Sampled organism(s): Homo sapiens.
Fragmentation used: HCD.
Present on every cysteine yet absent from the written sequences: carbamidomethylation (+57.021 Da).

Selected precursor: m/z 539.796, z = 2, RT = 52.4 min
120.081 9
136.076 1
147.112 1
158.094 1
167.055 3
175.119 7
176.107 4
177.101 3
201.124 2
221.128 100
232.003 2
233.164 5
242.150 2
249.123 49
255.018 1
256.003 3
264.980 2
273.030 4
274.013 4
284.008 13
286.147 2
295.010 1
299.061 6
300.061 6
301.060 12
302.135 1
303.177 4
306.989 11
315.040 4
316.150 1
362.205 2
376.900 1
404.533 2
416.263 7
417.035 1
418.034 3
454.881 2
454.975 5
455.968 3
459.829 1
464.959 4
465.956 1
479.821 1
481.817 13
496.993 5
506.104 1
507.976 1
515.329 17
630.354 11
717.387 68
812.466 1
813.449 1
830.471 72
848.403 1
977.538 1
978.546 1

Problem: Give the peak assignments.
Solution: [(120.081, "imm. F"), (158.094, "y1-NH3"), (175.119, "y1"), (201.124, "internal IS"), (221.128, "a2"), (242.150, "internal LQ"), (249.123, "b2"), (286.147, "y2-NH3"), (302.135, "internal SDV"), (303.177, "y2"), (316.150, "internal ISD"), (362.205, "b3"), (416.263, "y3"), (515.329, "y4"), (630.354, "y5"), (717.387, "y6"), (812.466, "y7-H2O"), (813.449, "y7-NH3"), (830.471, "y7"), (977.538, "y8"), (978.546, "y8 isotope")]

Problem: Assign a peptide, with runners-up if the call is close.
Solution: TFISDVLQR (very high)